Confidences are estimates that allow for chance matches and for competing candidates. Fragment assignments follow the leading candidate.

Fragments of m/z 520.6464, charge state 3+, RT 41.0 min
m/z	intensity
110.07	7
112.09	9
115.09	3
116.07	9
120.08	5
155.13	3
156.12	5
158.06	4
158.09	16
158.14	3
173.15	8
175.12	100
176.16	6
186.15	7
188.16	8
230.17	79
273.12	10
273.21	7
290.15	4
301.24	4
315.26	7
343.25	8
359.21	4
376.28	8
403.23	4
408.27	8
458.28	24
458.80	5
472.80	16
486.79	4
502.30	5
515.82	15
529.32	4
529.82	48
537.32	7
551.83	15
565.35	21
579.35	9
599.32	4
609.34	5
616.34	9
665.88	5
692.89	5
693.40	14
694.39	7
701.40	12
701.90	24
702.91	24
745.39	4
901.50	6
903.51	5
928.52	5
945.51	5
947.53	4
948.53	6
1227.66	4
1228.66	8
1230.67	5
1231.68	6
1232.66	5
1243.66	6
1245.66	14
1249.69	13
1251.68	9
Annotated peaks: 175.12 y1 | 290.15 y2 | 403.23 y3 | 502.30 y4 | 616.34 y5 | 745.39 y6 | 551.83 y7++ | 609.34 y8++ | 343.25 b1 | 458.28 b2 | 408.27 b3++ | 472.80 b4++ | 529.82 b5++ | 579.35 b6++ | 693.40 b8++ | 158.09 y1-NH3 | 273.12 y2-NH3 | 599.32 y5-NH3 | 315.26 a1 | 112.09 R-NH3 immonium | 230.17 cleaved tag
Peptide matches:
  (tmt)-LDK(tmt)ENVLDR | 0.99
Mass error: +5.7 ppm
Intensity explained: 55%
Bond coverage: 8 of 8
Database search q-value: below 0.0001
Protein: Tropomyosin alpha-3 chain (Tpm3, P21107)
Protein positions: 14-22
Observed mass: 1558.917 Da
Residues the ladder does not order: none

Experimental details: The sample was taken from Mus musculus. Recorded for this sample: material: skeletal muscle. Digestion: trypsin. For these measurements the instrument was Q Exactive HF.